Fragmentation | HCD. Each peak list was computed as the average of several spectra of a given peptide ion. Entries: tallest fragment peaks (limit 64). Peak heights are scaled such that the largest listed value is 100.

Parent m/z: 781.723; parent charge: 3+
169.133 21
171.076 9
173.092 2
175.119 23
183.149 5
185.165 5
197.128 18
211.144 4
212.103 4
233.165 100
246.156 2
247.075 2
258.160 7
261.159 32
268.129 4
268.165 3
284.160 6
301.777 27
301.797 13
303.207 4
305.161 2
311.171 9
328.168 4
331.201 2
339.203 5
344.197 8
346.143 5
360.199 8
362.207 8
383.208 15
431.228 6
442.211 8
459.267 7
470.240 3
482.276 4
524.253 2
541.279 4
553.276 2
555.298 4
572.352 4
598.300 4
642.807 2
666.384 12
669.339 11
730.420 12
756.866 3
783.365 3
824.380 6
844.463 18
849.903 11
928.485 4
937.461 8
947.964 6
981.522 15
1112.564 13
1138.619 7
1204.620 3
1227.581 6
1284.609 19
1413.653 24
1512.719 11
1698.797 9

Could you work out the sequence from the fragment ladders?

The uncharged mass of the precursor at m/z 781.723 (3+) is 2342.147 Da.

Starting from water plus a proton (19.018), the y series reads from the C-terminus:
y1 175.119: +156.101 = R
y2 246.156: +71.037 = A
y3 360.199: +114.043 = N
y4 459.267: +99.068 = V
y5 572.352: +113.085 = L/I
y7 730.420: +158.068 = a gap that may be A + S, or G + T (this step gives no order)
y8 844.463: +114.043 = N
y9 981.522: +137.059 = H
y10 1112.564: +131.042 = M
y11 1227.581: +115.017 = D
y12 1284.609: +57.028 = G
y13 1413.653: +129.044 = E
y14 1512.719: +99.066 = V
y15 1698.797: +186.078 = W
Remainder from the last y ion to MH+: 644.36 = a stretch that the mass alone does not identify

b ions, from the N-terminus, starting at a proton (1.007):
b2 261.159: +260.152 = a gap that may be F + L/I (this step gives no order)
b3 362.207: +101.048 = T

Joining the ladders at b 362.207 and y 1698.797: 283.16 = a stretch that the mass alone does not identify

That gives [gap 260.152]T[gap 283.16]WVEGDMHN[gap 158.068]LVNAR; these steps do not settle the rest. L is written for L/I.

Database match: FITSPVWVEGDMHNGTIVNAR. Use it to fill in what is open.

FI accounts for the 260.152 gap (calc. 260.152).
SPV accounts for the 283.16 gap (calc. 283.153).
GT accounts for the 158.068 gap (calc. 158.069).
Total: 2342.148 Da calculated, 2342.147 Da from the precursor.

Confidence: almost certain, 99%
Peak identities: 175.12 (y1), 246.16 (y2), 360.20 (y3), 459.27 (y4), 572.35 (y5), 730.42 (y7), 844.46 (y8), 981.52 (y9), 1112.56 (y10), 1227.58 (y11), 1284.61 (y12), 642.81 (y12(2+)), 1413.65 (y13), 1512.72 (y14), 756.87 (y14(2+)), 1698.80 (y15), 849.90 (y15(2+)), 947.96 (y17(2+)), 261.16 (b2), 362.21 (b3), 344.20 (b3-H2O), 431.23 (b4-H2O), 233.17 (a2), 169.13 (int(PV-CO)), 197.13 (int(PV)), 247.08 (int(DM)), 284.16 (int(SPV)), 383.21 (int(PVW)), 470.24 (int(SPVW)), 482.28 (int(PVWV))